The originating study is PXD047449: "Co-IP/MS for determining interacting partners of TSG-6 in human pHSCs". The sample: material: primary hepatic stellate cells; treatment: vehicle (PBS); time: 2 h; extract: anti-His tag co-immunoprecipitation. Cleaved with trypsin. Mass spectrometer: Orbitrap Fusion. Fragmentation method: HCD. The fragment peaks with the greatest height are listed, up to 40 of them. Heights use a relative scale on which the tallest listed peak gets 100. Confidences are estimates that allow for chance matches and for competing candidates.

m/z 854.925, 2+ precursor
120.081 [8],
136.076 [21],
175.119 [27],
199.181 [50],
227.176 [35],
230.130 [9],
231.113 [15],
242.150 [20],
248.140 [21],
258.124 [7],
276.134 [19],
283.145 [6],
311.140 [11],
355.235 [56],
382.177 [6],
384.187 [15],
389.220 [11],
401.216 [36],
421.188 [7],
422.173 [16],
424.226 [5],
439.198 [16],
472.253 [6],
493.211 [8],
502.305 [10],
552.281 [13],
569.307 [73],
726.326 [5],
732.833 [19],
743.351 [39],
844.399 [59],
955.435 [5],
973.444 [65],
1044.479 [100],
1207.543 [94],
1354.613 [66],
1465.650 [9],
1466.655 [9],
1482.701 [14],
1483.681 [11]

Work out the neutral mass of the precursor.
Result 1707.835 Da; calc: (m/z − 1.00728) × 2.

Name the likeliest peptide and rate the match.
- LLQFYAETC[Propionamide]PAPER - very strong

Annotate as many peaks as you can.
120.081,immonium F
136.076,immonium Y
175.119,y1
199.181,a2
227.176,b2
242.150,internal LQ
248.140,internal QF-CO
276.134,internal QF
283.145,internal FY-CO
311.140,internal FY
355.235,b3
382.177,internal FYA
384.187,y3-NH3
389.220,internal LQF
401.216,y3
439.198,internal QFY
472.253,y4
502.305,b4
552.281,y5-NH3
569.307,y5
726.326,y6-NH3
732.833,y12-H2O^2
743.351,y6
844.399,y7
955.435,y8-H2O
973.444,y8
1044.479,y9
1207.543,y10
1354.613,y11
1465.650,y12-NH3
1466.655,y12-NH3 isotope

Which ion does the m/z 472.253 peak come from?
The peak at m/z 472.253 comes from y4, that is, the last 4 residues (APER), charge 1+.

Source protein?
Unconventional myosin-Ic (MYO1C, O00159), residues 153 to 166.

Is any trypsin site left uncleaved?
No missed cleavages.